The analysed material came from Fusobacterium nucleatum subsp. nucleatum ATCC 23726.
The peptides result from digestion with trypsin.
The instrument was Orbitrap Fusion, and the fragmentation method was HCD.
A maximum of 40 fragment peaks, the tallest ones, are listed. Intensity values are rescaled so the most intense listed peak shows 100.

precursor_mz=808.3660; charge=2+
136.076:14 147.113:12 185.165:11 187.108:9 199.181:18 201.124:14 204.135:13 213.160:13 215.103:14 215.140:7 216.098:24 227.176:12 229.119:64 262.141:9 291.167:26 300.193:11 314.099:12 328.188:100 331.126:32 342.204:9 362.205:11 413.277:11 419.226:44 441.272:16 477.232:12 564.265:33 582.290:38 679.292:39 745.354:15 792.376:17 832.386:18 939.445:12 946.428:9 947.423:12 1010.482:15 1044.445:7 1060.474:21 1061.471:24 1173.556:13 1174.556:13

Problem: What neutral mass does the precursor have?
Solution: Using (m/z − 1.00728) × 2, the mass is 1614.717 Da.

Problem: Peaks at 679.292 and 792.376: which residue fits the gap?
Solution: Spacing 113.084 -> leucine or isoleucine (L/I), residue mass 113.084.

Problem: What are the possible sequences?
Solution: SQDFQAFLN[Deamidated]SSQDK
How sure: 99%
Alternative assignments: none close

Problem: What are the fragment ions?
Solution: 679.29 y6 | 564.27 y5 | 331.13 b3 | 216.10 b2 | 792.38 y7 | 1010.48 y9 | 939.45 y8 | 314.10 b3-NH3 | 477.23 y4 | 147.11 y1 | 262.14 y2

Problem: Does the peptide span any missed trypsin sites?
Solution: No.